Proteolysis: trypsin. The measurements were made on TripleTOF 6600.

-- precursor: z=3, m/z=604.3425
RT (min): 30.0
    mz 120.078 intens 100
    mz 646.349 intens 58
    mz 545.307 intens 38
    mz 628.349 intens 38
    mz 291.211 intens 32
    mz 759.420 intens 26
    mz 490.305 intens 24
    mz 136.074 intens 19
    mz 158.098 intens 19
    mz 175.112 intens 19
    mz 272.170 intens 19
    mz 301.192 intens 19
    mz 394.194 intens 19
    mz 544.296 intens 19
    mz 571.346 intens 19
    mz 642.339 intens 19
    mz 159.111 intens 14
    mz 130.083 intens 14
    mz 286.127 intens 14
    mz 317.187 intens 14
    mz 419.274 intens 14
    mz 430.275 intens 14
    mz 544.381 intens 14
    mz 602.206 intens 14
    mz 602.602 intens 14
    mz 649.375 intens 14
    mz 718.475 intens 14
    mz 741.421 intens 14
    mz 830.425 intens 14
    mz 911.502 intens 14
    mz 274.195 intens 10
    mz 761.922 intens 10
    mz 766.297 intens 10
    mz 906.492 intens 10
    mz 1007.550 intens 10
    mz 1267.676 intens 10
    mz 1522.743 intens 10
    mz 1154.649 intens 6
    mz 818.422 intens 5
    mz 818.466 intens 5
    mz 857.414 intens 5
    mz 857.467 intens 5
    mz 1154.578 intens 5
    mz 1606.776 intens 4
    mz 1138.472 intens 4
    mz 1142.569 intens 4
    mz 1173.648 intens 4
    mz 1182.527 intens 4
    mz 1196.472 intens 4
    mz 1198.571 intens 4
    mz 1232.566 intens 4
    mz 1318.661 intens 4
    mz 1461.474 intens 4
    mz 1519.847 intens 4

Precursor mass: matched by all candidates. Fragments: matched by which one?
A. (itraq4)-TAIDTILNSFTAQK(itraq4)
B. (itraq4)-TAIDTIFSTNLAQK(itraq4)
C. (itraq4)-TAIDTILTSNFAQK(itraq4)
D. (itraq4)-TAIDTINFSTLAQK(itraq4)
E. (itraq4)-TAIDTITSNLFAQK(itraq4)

B, that is, (itraq4)-TAIDTIFSTNLAQK(itraq4).

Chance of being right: 0.99
Fragment ions: 120.078 (F immonium); 274.195 (y1-NH3); 291.211 (y1); 317.187 (b2); 419.274 (y2); 430.275 (b3); 490.305 (y3); 545.307 (b4); 628.349 (b5-H2O); 646.349 (b5); 741.421 (b6-H2O); 759.420 (b6); 818.466 (y6); 906.492 (b7)